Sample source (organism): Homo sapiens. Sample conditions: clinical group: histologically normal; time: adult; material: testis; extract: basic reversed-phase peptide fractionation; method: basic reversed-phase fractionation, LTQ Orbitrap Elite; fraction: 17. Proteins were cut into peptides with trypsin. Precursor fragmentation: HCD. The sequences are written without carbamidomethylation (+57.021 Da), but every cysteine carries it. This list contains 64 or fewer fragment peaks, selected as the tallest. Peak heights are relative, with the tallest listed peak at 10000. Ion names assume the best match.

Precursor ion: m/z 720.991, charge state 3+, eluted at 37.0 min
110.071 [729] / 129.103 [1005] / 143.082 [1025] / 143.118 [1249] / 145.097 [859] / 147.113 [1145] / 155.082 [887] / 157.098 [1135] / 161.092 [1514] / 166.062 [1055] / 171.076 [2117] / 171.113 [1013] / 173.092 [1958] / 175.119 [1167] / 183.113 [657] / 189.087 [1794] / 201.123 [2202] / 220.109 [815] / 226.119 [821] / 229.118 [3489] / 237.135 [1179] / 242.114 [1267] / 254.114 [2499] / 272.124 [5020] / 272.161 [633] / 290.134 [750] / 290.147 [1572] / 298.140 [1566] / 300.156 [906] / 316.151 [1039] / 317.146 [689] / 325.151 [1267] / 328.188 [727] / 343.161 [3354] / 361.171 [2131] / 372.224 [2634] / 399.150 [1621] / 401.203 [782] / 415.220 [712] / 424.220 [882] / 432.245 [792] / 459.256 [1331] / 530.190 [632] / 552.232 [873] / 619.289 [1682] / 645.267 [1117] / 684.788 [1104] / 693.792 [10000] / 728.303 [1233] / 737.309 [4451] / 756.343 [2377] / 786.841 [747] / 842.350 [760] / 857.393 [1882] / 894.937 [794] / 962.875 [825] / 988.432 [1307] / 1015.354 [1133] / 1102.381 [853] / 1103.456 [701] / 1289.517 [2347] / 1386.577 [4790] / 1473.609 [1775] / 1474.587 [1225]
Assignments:
147.113: y1
372.224: y3
459.256: y4
619.289: y5
756.343: y6
857.393: y7
988.432: y8
1103.456: y9
552.232: y9++
1289.517: y11
645.267: y11++
1386.577: y12
693.792: y12++
1473.609: y13
737.309: y13++
786.841: y14++
189.087: b2
290.134: b3
361.171: b4
129.103: y1-H2O
684.788: y12-H2O++
728.303: y13-H2O++
842.350: y15-H2O++
171.076: b2-H2O
272.124: b3-H2O
343.161: b4-H2O
161.092: a2
143.118: internal AV-CO
145.097: internal TA-CO
155.082: internal PG
171.113: internal AV
173.092: internal TA
201.123: internal VE-CO
226.119: internal PQ
229.118: internal VE
242.114: internal SPG
272.161: internal TAV
298.140: internal EVS-H2O
300.156: internal AVE
316.151: internal EVS
328.188: internal VEV
399.150: internal PGED
401.203: internal TAVE
415.220: internal VEVS
530.190: internal PGEDM
110.071: immonium H
Peptide: TSTAVEVSPGEDMTHCSPQK (99%)
Modified residues: only the fixed ones
Elemental formula: C87H141N25O35S2
Calculated mass: 2159.9463 Da
Protein: Serine/threonine-protein kinase ULK4 (ULK4, Q96C45)
Protein positions: 369-388
Organism: Homo sapiens
Residues whose order the peaks leave open: T1-S2, V5-E6, G10-E11, P18-Q19